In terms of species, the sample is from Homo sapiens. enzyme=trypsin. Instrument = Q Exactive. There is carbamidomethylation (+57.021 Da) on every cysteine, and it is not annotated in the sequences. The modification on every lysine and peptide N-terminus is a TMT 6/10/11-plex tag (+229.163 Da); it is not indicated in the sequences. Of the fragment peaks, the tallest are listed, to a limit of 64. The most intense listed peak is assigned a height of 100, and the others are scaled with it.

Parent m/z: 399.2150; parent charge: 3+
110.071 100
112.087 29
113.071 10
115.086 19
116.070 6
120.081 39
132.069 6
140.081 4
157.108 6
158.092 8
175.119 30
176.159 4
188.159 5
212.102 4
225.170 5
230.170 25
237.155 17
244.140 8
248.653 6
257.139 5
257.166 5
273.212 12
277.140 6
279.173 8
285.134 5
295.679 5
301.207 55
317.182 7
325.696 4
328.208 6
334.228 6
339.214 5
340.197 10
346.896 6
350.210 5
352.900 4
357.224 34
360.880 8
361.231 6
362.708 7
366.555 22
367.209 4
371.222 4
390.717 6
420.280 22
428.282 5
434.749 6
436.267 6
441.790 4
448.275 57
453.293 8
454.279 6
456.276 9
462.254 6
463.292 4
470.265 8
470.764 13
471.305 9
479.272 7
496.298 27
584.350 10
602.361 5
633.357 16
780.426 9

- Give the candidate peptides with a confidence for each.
  AFHRLS[+79.9663]R, 99%

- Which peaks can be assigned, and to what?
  [(110.071, "imm(H)"), (112.087, "imm(R-NH3)"), (120.081, "imm(F)"), (157.108, "y1-H2O"), (158.092, "y1-NH3"), (175.119, "y1"), (230.170, "cleaved tag"), (244.140, "y2-H3PO4"), (257.139, "int FH-CO"), (257.166, "y4-H3PO4 2+"), (273.212, "a1"), (285.134, "int FH"), (301.207, "b1"), (325.696, "y5-H3PO4 2+"), (357.224, "y3-H3PO4"), (362.708, "b4-NH3 2+"), (366.555, "p-H3PO4 3+"), (371.222, "b4 2+"), (420.280, "a2"), (448.275, "b2")]

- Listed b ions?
  b1, b2 and b4.

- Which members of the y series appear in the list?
  y1.

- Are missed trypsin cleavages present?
  1 left uncut: after R4.